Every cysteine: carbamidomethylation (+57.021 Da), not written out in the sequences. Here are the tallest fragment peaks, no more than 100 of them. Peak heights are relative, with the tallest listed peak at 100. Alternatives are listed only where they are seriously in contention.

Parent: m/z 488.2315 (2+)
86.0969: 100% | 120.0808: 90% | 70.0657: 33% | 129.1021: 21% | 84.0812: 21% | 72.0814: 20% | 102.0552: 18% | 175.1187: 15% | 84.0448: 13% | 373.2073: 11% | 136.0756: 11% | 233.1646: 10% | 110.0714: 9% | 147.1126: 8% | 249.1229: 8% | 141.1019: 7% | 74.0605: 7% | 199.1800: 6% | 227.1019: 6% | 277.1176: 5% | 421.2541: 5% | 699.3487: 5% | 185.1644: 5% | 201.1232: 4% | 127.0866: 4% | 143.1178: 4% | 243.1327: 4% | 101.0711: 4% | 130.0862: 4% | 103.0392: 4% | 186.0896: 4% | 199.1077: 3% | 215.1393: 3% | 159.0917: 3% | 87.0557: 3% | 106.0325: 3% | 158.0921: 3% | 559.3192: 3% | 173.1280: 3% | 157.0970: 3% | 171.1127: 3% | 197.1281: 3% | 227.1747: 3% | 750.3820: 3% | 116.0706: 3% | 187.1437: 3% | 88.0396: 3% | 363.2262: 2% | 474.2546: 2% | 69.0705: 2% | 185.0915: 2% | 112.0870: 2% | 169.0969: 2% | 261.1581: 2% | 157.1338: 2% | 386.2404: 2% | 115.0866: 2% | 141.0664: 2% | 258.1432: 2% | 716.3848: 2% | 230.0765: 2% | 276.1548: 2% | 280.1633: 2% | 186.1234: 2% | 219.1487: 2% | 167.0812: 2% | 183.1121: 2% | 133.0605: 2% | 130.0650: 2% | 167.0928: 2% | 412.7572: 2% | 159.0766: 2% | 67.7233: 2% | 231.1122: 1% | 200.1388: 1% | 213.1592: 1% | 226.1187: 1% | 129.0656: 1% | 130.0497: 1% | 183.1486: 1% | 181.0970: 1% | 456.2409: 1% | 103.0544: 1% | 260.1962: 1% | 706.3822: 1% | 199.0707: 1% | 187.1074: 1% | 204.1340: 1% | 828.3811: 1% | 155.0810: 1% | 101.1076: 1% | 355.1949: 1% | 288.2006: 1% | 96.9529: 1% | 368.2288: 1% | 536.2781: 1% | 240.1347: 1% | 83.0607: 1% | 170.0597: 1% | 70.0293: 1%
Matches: {"FEYDFVR": "99%"}
Formula: C47H62N10O13
Calculated mass: 974.4498 Da
Precursor mass error: -1.4 ppm
Explained intensity: 34%
Cleavages seen: 5 of 6
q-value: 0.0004
Residues whose order the peaks leave open: F5-V6
Ions assigned: 175.1187 -> y1 | 421.2541 -> y3 | 536.2781 -> y4 | 699.3487 -> y5 | 828.3811 -> y6 | 277.1176 -> b2 | 158.0921 -> y1-NH3 | 249.1229 -> a2 | 72.0814 -> V immonium | 84.0448 -> E-H2O immonium | 88.0396 -> D immonium | 102.0552 -> E immonium | 112.0870 -> R-NH3 immonium | 120.0808 -> F immonium | 136.0756 -> Y immonium

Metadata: The proteins underwent trypsin digestion. Fragmentation used: HCD.